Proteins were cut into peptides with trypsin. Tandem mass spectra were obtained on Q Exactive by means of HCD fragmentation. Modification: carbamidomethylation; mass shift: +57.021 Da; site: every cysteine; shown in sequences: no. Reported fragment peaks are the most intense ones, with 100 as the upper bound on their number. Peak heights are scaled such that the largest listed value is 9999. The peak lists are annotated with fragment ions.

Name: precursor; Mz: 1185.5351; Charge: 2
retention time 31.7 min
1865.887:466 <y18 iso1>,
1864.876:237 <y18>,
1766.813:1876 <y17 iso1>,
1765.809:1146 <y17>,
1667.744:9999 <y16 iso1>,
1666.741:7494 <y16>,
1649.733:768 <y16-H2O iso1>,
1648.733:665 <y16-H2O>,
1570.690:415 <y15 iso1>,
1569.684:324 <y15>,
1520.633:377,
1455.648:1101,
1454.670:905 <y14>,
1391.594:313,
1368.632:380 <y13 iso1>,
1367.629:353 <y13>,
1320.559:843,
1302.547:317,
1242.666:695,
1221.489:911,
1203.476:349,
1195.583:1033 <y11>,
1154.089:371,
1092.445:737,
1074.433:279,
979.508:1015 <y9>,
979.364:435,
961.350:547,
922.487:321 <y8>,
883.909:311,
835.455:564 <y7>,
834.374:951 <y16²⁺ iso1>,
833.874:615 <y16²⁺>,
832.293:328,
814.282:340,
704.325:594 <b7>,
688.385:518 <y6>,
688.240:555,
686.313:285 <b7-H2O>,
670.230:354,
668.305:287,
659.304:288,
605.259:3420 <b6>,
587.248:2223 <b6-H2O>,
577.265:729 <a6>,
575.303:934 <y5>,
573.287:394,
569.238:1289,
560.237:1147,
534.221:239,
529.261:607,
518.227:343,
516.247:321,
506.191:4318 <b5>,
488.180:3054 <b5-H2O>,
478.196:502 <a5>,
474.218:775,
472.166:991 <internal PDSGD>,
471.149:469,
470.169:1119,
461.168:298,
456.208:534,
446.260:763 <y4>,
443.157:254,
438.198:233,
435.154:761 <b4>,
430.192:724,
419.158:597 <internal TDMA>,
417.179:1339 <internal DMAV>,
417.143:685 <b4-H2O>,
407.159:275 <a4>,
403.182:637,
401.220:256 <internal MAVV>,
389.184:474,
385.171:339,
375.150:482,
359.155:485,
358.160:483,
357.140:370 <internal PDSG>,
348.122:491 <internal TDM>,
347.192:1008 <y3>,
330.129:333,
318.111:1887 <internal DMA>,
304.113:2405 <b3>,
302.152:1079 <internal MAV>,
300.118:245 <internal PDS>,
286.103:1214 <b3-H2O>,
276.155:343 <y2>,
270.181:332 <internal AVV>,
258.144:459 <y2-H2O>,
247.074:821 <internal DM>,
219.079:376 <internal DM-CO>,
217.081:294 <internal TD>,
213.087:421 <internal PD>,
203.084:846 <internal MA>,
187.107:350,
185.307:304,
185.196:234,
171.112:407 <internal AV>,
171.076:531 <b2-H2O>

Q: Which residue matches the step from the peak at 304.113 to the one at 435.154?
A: gap=131.041; residue=methionine (M); residue mass=131.040

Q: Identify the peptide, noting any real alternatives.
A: STDMAVVPDSGDSEGSFIEVAEK (secure)

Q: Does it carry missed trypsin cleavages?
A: Zero missed sites.

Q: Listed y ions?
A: y2, y3, y4, y5, y6, y7, y8, y9, y11, y13, y14, y15, y16, y17 and y18.

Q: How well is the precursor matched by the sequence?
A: The calculated value is m/z 1185.5363, and the resulting error is -1.0 ppm.

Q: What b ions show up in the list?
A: b3, b4, b5, b6 and b7.